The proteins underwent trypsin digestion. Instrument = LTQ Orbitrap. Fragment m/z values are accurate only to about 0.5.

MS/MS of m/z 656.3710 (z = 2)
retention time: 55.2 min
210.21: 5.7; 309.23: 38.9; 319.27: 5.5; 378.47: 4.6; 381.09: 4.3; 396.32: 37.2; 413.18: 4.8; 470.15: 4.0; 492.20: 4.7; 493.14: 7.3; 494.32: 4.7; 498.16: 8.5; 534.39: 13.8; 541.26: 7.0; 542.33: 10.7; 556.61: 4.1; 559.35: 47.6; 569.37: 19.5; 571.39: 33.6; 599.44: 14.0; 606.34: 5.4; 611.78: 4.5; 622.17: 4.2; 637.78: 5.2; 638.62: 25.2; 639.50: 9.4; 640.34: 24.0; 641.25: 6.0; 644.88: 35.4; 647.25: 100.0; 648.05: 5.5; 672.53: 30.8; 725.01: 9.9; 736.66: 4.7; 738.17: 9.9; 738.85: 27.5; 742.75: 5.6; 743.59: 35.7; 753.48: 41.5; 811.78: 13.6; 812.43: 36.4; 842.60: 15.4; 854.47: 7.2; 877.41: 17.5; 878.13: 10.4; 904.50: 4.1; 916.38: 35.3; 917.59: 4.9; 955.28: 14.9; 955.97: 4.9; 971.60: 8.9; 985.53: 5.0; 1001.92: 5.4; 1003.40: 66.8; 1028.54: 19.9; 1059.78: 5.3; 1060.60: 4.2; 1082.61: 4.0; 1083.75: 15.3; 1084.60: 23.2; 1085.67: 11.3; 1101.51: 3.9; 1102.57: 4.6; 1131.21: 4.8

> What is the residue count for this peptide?
Residue count: 13.

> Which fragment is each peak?
309.23,y3+ +GAR(+6)
396.32,y4+ +S
559.35,y5+ +Y
672.53,y6+ +L
743.59,y7+ +A
842.60,y8+ +V
971.60,y9+ +E
1028.54,y10+ +G
571.39,y11++ +L
470.15,b5+
569.37,b6+ +V
640.34,b7+ +A
753.48,b8+ +L
916.38,b9+ +Y
1003.40,b10+ +S
542.33,y5-NH3+
985.53,b10-H2O+
647.25,precursor-H2O++
641.25,b7+ M+1

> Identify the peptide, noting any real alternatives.
AVLGEVALYSGAR(+6)
Confidence: confident

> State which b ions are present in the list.
b5, b6, b7, b8, b9 and b10.